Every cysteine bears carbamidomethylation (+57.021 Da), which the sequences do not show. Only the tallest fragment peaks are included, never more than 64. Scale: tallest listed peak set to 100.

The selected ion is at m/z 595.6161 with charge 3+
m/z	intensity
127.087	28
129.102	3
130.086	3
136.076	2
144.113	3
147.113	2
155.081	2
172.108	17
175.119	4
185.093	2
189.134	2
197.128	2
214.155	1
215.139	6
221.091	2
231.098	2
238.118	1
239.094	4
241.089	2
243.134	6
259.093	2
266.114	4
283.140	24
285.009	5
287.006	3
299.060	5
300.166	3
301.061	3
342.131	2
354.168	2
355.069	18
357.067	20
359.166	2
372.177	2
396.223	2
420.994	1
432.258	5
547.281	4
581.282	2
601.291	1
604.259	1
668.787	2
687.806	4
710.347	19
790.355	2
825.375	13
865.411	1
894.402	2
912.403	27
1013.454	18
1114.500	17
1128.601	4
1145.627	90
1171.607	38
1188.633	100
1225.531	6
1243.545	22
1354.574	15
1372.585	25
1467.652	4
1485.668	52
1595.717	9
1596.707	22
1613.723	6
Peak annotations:
ion	m/z
y1	147.113
y3	432.258
y4	547.281
y5	710.347
y6	825.375
y7	912.403
y8	1013.454
y9	1114.500
y10	1243.545
y11	1372.585
y12	1485.668
y13	1613.723
b1	172.108
b2	300.166
y1-18	129.102
y1-17	130.086
y7-18	894.402
y10-18	1225.531
y11-18	1354.574
y12-18	1467.652
y13-18	1595.717
y13-17	1596.707
b2-17	283.140
b3-17	396.223
b11-17^2	668.787
a1	144.113
IE-28 internal	215.139
ET internal	231.098
IE internal	243.134
EE internal	259.093
IEE-18 internal	354.168
IEE internal	372.177
immonium Y	136.076
Rank 1: (carb)-KQIEETTSDYDREK (confidence 0.55); else K(carb)QIEETTSDYDREK (confidence 0.35)
The site of the modification is ambiguous.
Organism: Pseudomonas aeruginosa; Neutral mass: 1783.826 Da

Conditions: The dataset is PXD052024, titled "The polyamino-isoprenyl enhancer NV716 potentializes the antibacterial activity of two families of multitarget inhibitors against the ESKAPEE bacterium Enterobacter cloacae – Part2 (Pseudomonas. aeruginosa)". The sample was sourced from Pseudomonas aeruginosa BWHPSA046. Sample details: strain: PAO1; material: total cell lysate; extract: streptavidin enrichment of desthiobiotin-clicked proteins. Protein cleavage by trypsin. What were the spectra measured on? Q Exactive Plus. Fragment m/z values are singly charged equivalents where a charge could be assigned, and as recorded otherwise.